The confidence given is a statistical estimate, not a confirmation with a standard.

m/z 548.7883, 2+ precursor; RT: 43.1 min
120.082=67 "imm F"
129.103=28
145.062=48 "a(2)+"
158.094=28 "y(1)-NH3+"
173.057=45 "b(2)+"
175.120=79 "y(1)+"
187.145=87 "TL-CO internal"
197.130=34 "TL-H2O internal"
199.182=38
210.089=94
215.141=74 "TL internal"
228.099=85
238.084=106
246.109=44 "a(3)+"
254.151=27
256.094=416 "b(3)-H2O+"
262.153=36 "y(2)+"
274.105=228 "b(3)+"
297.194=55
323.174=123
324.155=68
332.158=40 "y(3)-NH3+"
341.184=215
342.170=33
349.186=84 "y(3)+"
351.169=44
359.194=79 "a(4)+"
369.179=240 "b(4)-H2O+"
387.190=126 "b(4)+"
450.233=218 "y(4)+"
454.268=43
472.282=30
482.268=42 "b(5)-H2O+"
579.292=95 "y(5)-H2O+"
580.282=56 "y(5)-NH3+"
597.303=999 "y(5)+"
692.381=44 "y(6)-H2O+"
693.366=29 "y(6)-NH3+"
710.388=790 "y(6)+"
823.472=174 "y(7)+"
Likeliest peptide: N(+0.98)GTLIFTSSR (near certain, 99%)
Molecular formula: C47H77N13O17
Theoretical neutral mass: 1095.5560 Da
Precursor error: +5.5 ppm
Precursor neutral mass: 1095.562 Da
Order taken from the database: N1-G2

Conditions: The sample was obtained from Homo sapiens. Digestion: trypsin. Fragmentation was done with HCD.